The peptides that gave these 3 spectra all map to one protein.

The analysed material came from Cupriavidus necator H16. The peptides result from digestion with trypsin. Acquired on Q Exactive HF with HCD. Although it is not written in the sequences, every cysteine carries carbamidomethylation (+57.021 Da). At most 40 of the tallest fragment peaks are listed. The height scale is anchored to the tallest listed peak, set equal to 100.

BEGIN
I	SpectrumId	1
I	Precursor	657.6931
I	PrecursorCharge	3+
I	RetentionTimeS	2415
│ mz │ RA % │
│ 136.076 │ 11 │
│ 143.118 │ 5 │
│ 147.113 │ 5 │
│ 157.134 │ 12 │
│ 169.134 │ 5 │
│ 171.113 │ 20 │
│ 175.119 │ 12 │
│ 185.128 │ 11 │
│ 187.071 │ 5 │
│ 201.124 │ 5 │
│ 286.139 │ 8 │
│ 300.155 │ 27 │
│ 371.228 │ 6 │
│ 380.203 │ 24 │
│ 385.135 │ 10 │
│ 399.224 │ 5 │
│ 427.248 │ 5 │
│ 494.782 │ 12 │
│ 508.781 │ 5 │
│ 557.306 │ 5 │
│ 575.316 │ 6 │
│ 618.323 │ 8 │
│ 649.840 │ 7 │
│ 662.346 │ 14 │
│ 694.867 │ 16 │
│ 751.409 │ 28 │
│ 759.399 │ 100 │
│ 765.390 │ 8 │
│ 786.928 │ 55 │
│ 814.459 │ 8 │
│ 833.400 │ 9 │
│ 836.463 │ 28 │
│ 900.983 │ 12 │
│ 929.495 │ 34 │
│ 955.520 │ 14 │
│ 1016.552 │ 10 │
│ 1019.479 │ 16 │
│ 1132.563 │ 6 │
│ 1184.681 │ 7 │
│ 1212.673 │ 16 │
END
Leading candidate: LGEVALNRYPVPSSEALR (very high, 99%)
Assigned peaks: y1 (175.119) | y5 (575.316) | y6 (662.346) | y7 (759.399) | y7²⁺ (380.203) | y9 (955.520) | y12²⁺ (694.867) | y13²⁺ (751.409) | y14²⁺ (786.928) | y15²⁺ (836.463) | y16²⁺ (900.983) | y17²⁺ (929.495) | b2 (171.113) | b3 (300.155) | b4 (399.224) | b8²⁺ (427.248) | b9 (1016.552) | b9²⁺ (508.781) | b10²⁺ (557.306) | b11 (1212.673) | a2 (143.118) | a4 (371.228) | a11 (1184.681) | int(AL-CO) (157.134) | int(AL) (185.128) | int(GE) (187.071) | int(GEV) (286.139) | Y immonium (136.076)

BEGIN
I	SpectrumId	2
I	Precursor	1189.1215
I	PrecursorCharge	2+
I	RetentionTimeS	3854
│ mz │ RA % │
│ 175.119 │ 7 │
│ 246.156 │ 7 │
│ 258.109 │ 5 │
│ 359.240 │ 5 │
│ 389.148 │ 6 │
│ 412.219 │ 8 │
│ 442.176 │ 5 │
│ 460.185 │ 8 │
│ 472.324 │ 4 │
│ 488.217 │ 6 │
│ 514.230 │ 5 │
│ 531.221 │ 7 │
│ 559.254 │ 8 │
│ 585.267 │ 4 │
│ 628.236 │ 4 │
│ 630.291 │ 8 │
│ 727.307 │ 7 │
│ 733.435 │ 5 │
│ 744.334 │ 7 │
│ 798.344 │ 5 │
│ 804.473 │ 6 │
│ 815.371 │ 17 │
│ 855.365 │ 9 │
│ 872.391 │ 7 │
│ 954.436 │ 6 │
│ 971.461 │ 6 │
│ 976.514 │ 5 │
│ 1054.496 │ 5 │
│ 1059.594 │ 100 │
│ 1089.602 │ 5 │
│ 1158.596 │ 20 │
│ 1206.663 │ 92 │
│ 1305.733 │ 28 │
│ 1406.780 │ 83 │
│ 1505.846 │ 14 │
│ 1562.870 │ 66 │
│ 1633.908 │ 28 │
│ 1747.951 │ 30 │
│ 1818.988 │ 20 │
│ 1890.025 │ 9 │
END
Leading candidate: VAEGMAANAGVTVFPSAANFLLAR (very high, 99%)
Assigned peaks: y1 (175.119) | y2 (246.156) | y3 (359.240) | y4 (472.324) | y6 (733.435) | y7 (804.473) | y10 (1059.594) | y11 (1206.663) | y12 (1305.733) | y13 (1406.780) | y14 (1505.846) | y15 (1562.870) | y16 (1633.908) | y17 (1747.951) | y18 (1818.988) | y19 (1890.025) | b5 (488.217) | b6 (559.254) | b7 (630.291) | b8 (744.334) | b9 (815.371) | b10 (872.391) | b11 (971.461) | b8-NH3 (727.307) | b9-NH3 (798.344) | b10-NH3 (855.365) | b11-NH3 (954.436) | b12-H2O (1054.496) | int(AEG) (258.109) | int(AEGM) (389.148)

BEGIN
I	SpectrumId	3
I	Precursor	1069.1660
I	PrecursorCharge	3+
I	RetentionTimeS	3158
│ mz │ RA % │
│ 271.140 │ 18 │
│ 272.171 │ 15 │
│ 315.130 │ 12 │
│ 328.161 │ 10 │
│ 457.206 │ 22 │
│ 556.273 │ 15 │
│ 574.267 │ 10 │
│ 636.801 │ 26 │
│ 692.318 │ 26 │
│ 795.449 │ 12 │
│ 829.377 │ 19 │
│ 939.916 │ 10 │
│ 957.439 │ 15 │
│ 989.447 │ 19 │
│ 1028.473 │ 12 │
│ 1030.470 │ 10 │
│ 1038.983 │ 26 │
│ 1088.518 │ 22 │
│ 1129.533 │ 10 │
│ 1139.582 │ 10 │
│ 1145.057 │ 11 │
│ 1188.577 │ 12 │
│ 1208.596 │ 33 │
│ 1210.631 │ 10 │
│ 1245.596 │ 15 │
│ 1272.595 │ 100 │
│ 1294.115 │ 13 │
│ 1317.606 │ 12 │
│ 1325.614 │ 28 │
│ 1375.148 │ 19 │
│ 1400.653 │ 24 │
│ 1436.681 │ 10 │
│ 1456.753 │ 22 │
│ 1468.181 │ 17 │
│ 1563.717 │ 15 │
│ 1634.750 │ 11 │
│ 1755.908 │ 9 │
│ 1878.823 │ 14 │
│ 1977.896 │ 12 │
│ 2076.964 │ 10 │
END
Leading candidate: AAQGEVCNSLVVVDEAYQPFAQHSWM(+15.99)PR (very high, 99%)
Assigned peaks: y2 (272.171) | y5 (692.318) | y6 (829.377) | y7 (957.439) | y8 (1028.473) | y10 (1272.595) | y10²⁺ (636.801) | y11 (1400.653) | y12 (1563.717) | y13 (1634.750) | y15 (1878.823) | y15²⁺ (939.916) | y16 (1977.896) | y16²⁺ (989.447) | y17 (2076.964) | y17²⁺ (1038.983) | y18²⁺ (1088.518) | y19²⁺ (1145.057) | y20²⁺ (1188.577) | y21²⁺ (1245.596) | y22²⁺ (1325.614) | y23²⁺ (1375.148) | y25²⁺ (1468.181) | b3 (271.140) | b4 (328.161) | b5 (457.206) | b6 (556.273) | b10 (1030.470) | b11 (1129.533) | y10-CH4SO (1208.596) | int(QGE) (315.130)

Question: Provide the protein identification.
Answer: Histidinol-phosphate aminotransferase (hisC, Q0K688).

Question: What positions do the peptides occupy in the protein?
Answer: LGEVALNRYPVPSSEALR (55-72), AAQGEVCNSLVVVDEAYQPFAQHSWMPR (184-211), VAEGMAANAGVTVFPSAANFLLAR (288-311).

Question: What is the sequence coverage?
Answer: Coverage by residue: 70 of 366 (19%).